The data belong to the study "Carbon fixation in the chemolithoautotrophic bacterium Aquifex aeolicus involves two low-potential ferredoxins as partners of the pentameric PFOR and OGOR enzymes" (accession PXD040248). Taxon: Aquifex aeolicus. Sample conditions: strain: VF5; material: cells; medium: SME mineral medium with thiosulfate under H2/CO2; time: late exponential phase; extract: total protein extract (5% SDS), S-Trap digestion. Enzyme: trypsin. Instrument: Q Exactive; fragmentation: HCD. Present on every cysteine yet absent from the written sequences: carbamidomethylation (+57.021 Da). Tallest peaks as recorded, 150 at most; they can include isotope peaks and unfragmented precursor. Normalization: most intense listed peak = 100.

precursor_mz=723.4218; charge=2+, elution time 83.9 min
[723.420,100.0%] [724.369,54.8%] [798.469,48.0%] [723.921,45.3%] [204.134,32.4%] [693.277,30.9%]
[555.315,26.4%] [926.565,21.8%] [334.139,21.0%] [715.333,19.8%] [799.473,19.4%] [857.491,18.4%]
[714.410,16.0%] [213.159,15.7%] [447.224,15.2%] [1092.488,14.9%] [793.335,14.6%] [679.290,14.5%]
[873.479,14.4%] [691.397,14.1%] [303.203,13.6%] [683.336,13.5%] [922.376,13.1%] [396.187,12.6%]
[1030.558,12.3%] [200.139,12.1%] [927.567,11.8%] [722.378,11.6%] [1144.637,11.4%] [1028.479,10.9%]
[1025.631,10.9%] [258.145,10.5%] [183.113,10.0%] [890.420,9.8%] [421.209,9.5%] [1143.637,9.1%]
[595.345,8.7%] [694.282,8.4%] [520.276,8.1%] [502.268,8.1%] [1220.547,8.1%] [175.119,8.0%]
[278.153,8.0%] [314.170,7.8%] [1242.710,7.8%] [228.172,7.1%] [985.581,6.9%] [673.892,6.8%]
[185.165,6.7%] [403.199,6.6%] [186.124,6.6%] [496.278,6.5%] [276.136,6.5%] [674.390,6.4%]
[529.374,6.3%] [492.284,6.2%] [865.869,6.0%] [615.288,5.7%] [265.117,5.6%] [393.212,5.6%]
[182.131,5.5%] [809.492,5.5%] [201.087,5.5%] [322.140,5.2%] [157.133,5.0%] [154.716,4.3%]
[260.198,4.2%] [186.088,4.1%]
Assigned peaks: 204.134 [y2], 303.203 [y3], 529.374 [y5], 798.469 [y8], 926.565 [y9], 1025.631 [y10], 673.892 [y13(2+)], 258.145 [b3], 421.209 [b4], 520.276 [b5], 1030.558 [b10], 1143.637 [b11], 1242.710 [b12], 186.124 [y2-18], 403.199 [b4-18], 502.268 [b5-18], 393.212 [b8-17(2+)], 492.284 [a5], 714.410 [precursor-18(2+)], 723.420 [precursor(2+)], 322.140 [internal GTY], 496.278 [internal PGDIL], 595.345 [internal PGDILV], 674.390 [y13(2+) M+1], 723.921 [precursor(2+) M+1], 799.473 [y8 M+1], 927.567 [y9 M+1], 1144.637 [b11 M+1]
Possible identities:
1. VGTYVKPGDILVGK (99%)
Modified residues: none; Molecular formula: C67H112N16O19; Backbone bonds with an ion: 9 of 13; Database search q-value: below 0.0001; Precursor neutral mass: 1444.829 Da; Order taken from the database: G2-T3, P7-D9, G13-K14
Probably mixed in: QVQGLENPMEM(+15.99)R [z=2] - 175.119 [y1], 679.290 [y5], 793.335 [y6], 922.376 [y7], 1092.488 [y9], 1220.547 [y10]